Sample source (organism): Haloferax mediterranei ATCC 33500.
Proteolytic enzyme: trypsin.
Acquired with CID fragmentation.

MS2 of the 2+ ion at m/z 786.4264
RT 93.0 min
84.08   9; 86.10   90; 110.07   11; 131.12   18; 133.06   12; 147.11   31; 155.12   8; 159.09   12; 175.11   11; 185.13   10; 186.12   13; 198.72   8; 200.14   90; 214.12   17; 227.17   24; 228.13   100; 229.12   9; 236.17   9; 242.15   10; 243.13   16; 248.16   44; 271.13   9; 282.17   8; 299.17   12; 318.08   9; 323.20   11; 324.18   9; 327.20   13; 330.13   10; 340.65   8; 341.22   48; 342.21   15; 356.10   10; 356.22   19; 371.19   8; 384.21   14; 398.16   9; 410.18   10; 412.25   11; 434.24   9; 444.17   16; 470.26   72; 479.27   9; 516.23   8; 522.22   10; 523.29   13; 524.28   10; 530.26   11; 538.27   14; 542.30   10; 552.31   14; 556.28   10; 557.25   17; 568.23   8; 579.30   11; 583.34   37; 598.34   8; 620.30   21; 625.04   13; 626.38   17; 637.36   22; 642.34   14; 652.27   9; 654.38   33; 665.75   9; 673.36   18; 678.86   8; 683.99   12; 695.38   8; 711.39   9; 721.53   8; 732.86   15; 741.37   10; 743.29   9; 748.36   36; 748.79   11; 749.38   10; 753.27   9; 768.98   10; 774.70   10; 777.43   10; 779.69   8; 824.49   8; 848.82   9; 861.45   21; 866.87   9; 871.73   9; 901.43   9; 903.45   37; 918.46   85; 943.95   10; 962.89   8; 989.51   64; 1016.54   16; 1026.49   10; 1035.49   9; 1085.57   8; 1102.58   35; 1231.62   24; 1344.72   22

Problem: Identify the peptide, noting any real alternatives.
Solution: {"NILELAGIQDAWTK": "near certain, 99%"}

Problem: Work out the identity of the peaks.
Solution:
imm. L/I 86.10
y1 147.11
imm. W 159.09
a2 200.14
int. IL 227.17
b2 228.13
int. IQ 242.15
int. LE 243.13
y2 248.16
int. GIQ 299.17
b3-H2O 323.20
b3 341.22
int. ILE 356.22
int. ELAG 371.19
y3 434.24
b4 470.26
b5 583.34
y5 620.30
a6 626.38
b6-NH3 637.36
b6 654.38
b7 711.39
y6 748.36
p-H2O²⁺ 777.43
b8 824.49
y7 861.45
y8-NH3 901.43
y8 918.46
y9 989.51
y10-NH3 1085.57
y10 1102.58
y11 1231.62
y12 1344.72
Likely interfering peptide: NVDDLIASAAELADR (2+), giving b2 214.12, b4 444.17, b7 741.37, y9 903.45, y10 1016.54